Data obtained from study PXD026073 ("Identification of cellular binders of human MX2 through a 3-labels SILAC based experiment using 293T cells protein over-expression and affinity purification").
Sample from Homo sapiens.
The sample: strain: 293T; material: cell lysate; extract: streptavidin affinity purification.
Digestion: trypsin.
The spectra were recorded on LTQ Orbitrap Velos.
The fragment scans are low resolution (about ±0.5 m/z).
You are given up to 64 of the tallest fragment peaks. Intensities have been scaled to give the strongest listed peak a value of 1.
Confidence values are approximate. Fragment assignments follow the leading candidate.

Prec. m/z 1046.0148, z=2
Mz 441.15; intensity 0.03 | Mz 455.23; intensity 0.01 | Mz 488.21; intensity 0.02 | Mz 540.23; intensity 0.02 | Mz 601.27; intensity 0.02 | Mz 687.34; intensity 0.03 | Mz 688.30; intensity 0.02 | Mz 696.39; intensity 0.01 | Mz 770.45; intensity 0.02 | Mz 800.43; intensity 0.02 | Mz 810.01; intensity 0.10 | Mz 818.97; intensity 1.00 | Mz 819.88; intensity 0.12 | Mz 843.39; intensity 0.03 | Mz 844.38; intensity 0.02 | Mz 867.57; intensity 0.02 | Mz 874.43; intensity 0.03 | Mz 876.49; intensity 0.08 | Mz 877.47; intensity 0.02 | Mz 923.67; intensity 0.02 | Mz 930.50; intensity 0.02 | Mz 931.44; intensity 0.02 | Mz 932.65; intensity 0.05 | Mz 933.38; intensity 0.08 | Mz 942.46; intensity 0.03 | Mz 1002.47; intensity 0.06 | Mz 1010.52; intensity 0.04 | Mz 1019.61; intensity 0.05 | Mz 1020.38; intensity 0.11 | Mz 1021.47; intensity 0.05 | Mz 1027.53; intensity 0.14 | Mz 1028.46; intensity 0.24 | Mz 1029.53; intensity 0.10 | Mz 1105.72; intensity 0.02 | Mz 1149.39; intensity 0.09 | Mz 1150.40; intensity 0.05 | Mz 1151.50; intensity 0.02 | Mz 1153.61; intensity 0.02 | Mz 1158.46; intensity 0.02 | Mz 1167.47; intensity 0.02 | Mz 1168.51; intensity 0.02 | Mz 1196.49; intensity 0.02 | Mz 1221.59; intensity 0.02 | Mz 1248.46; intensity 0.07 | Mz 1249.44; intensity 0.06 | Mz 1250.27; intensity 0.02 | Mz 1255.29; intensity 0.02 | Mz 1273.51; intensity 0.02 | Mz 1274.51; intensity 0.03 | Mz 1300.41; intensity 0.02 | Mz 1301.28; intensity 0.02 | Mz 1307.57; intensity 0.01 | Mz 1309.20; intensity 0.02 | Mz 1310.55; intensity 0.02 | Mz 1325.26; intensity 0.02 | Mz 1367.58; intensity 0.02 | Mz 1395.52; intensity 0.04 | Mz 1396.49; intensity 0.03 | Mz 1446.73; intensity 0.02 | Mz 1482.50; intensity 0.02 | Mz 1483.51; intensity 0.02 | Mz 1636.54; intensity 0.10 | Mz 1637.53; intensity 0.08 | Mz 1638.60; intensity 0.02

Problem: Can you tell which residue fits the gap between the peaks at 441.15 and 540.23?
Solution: Here the gap is 99.08, a match for valine (V) with its residue mass of 99.07.

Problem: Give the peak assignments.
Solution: 441.15 = y3 +EHR; 540.23 = y4 +V; 687.34 = y5 +F; 933.38 = y7 +DM; 1020.38 = y8 +S; 1149.39 = y9 +E; 1248.46 = y10 +V; 1395.52 = y11 +F; 1636.54 = y14 +PGS; 818.97 = y14²⁺; 876.49 = y15²⁺ +D; 455.23 = b4; 843.39 = b8; 942.46 = b9 +V; 1273.51 = b12 +ESD; 1002.47 = y8-H2O; 810.01 = y14-H2O²⁺; 688.30 = y5+i; 844.38 = b8+i; 1021.47 = y8+i; 1150.40 = y9+i; 1249.44 = y10+i; 1396.49 = y11+i; 1637.53 = y14+i

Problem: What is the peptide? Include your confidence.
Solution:
#1 LLLDPGSFVESDMFVEHR [99%]

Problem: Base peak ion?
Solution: It is y14²⁺ at m/z 818.97: the last 14 residues (PGSFVESDMFVEHR), charge 2+.

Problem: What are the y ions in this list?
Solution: y3, y4, y5, y7, y8, y9, y10, y11, y14 and y15.

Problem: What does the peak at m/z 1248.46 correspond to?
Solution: The peak at m/z 1248.46 comes from y10, that is, the last 10 residues (VESDMFVEHR), charge 1+.